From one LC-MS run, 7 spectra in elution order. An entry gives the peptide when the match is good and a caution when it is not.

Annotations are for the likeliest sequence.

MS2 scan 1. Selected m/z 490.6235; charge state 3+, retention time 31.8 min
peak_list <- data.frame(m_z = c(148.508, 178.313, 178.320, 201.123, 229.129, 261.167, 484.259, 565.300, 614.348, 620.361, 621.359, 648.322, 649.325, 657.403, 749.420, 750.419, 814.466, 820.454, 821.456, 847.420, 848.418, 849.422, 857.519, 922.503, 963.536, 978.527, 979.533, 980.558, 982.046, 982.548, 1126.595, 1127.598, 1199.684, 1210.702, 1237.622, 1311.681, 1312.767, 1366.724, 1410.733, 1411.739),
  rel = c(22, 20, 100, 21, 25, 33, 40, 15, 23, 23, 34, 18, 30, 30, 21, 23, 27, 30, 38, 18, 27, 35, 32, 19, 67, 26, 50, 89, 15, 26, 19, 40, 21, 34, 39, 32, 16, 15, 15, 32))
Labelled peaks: z5 614.348; z7 +LS 814.466; z11 1210.702; c2 +SR 261.167; c6 657.403; c8 +LS 857.519; c11 +EGR 1199.684; c12 +L 1312.767
Proposed peptides:
1) SRLPVSLSEGRLR	probable, 90%

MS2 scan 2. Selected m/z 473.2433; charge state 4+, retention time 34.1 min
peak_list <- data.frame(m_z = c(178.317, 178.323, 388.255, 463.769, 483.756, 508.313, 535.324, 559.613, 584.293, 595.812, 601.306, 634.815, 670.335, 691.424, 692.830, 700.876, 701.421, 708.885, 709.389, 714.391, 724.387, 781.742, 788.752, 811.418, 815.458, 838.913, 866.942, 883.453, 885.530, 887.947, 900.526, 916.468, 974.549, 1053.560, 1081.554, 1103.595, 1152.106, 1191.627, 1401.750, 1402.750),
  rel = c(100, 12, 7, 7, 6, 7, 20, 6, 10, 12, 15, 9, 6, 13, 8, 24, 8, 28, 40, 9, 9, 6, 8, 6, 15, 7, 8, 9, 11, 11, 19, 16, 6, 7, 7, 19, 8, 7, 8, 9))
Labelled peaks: z8 2+ 483.756; z10 2+ +SN 584.293; z11 2+ +T 634.815; c4 508.313; c6 +DT 724.387; c7 +S 811.418; c9 +NK 1053.560; c10 2+ +H 595.812; c15 2+ 866.942; z9+H 1081.554
Proposed peptides:
1) TLIYDTSNKHSWTPAR	probable, 90%

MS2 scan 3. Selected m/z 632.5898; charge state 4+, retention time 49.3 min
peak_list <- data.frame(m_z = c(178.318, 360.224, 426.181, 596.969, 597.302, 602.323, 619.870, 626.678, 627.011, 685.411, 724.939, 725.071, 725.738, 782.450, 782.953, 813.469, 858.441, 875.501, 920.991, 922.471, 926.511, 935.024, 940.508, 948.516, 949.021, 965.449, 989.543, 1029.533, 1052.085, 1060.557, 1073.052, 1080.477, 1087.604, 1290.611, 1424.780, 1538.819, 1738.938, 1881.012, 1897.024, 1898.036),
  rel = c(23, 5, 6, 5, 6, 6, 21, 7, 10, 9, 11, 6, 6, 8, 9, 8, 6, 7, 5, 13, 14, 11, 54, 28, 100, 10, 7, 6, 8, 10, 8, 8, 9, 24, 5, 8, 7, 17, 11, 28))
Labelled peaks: z6 685.411; z7 +Q 813.469; z11 2+ 619.870; z13 2+ +LP 724.939; z14 2+ +D 782.450; z19 2+ 1052.085; c3 +FTC[+57.0215] 426.181; c8 965.449; c9 +D 1080.477; c11 +LP 1290.611; c15 2+ 858.441; c16 2+ +Q 922.471; c18 2+ +TI 1029.533; c19 2+ +S 1073.052; z14 2+ isotope 782.953
Proposed peptides:
1) FTC[+57.0215]TVTHTDLPSPLKQTISRPK	probable, 90%

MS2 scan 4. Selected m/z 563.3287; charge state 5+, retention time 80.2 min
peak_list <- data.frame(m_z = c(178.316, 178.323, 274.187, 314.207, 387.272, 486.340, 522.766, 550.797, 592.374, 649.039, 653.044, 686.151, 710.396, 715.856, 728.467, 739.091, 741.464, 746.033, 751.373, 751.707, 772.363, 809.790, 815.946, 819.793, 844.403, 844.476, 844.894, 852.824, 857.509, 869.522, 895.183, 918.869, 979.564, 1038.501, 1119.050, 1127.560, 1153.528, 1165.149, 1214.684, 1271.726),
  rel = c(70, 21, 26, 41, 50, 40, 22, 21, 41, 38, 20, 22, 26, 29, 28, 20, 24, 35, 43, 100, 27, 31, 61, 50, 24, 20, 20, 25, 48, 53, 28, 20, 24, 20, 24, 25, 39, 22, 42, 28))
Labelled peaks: y19 3+ 739.091; y22 3+ +LVE 852.824; z7 741.464; z8 +Q 869.522; z14 2+ 815.946; z17 3+ +KVV 653.044; z21 3+ 809.790; c2 +KQ 274.187; c3 +L 387.272; c4 +V 486.340; c6 +EI 728.467; c7 +E 857.509; c10 2+ +KVV 592.374; c16 3+ 649.039; c21 3+ 819.793; c23 3+ +LI 895.183
Proposed peptides:
1) KQLVEIEKVVLHPNYHQVDIGLIK	probable, 90%

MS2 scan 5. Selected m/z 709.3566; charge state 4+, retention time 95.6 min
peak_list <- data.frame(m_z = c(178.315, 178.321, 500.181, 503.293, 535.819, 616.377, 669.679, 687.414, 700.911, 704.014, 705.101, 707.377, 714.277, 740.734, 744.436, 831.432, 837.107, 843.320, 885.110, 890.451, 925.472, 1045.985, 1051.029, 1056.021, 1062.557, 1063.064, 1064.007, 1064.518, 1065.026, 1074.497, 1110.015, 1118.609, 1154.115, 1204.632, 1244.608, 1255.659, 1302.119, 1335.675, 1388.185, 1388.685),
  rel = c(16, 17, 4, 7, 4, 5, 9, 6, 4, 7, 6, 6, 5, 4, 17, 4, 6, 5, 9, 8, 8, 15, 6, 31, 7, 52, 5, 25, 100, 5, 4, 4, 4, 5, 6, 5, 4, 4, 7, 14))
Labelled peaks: y4 500.181; b21 3+ 740.734; b25 3+ 885.110; c4 503.293; c5 +L 616.377; c6 +A 687.414; c7 +G 744.436; c10 2+ +KPT 535.819; c24 2+ 1255.659; c25 2+ +C[+57.0215] 1335.675; y19-NH3 2+ 1045.985; y20-NH3 2+ 1074.497; y21-NH3 2+ 1110.015; y23-NH3 2+ 1244.608; y24-NH3 2+ 1302.119
Proposed peptides:
1) TIDRLAGKPTHINVSVVM[+15.9949]AEADGTC[+57.0215]Y	probable, 90%

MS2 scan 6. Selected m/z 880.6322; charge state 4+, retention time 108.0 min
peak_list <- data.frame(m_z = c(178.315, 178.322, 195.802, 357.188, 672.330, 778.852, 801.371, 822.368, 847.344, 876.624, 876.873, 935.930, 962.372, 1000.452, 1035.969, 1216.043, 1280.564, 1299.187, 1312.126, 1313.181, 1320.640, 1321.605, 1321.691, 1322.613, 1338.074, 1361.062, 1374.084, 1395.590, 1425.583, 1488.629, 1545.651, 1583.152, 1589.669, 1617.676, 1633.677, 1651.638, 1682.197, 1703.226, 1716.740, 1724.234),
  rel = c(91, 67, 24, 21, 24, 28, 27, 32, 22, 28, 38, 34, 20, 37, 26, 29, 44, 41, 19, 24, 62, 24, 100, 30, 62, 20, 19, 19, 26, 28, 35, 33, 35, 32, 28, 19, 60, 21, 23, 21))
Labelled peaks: z25 2+ 1361.062; z26 2+ +E 1425.583; c3 +THT 357.188; y14-NH3 1651.638
Proposed peptides:
1) THTNISESHPNATFSAVGEASIC[+57.0215]EDDDWSGER	uncertain, 60%

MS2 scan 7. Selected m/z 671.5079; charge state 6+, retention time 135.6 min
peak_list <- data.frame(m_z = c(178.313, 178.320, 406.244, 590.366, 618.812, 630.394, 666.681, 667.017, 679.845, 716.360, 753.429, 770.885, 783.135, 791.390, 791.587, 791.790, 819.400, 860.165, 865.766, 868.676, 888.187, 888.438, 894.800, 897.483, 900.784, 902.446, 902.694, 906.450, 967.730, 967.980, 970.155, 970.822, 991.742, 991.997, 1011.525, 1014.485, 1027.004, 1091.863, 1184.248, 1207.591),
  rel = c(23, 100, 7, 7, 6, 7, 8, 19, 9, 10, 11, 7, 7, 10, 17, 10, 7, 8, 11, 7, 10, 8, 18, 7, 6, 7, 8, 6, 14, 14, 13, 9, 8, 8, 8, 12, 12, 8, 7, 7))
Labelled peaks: z12 2+ 716.360; z17 3+ 666.681; c3 +QLF 406.244; c5 +AL 590.366; c6 +Y 753.429; c8 +SG 897.483; c9 +N 1011.525; c18 2+ 1014.485
Proposed peptides:
1) QLFALYSGNDVTDISDDRFPKPPEIANGYVEHLFR	uncertain, 60%

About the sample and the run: The origin of the sample is Homo sapiens. Sample conditions: method: Orbitrap Fusion Lumos, trypsin digest, EThcD. The peptides result from digestion with trypsin. Fragmented by EThcD.